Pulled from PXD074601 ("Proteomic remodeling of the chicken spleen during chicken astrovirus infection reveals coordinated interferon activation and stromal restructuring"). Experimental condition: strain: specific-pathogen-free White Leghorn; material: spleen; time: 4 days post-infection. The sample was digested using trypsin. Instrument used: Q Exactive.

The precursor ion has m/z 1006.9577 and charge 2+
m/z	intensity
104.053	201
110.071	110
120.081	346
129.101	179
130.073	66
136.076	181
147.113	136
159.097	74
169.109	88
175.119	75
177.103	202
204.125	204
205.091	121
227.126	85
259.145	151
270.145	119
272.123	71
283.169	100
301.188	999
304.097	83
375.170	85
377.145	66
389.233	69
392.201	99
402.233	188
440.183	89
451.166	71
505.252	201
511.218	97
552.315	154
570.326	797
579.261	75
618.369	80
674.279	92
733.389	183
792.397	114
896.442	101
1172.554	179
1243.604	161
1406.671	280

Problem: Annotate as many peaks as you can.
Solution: [(301.188, "y3"), (570.326, "y6"), (120.081, "Imm-F"), (1406.671, "y12"), (177.103, "a2"), (104.053, "Imm-M"), (402.233, "y4"), (733.389, "y7"), (136.076, "Imm-Y"), (1172.554, "y10"), (129.101, "y1-H2O"), (1243.604, "y11"), (552.315, "y6-H2O"), (147.113, "y1"), (270.145, "int. PAT"), (511.218, "int. YAFE"), (440.183, "int. FEY"), (304.097, "int. MDG"), (272.123, "int. DGV"), (451.166, "b4")]

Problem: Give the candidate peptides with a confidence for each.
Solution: {"GFMDGVYAFEYYPATPGK": "99%"}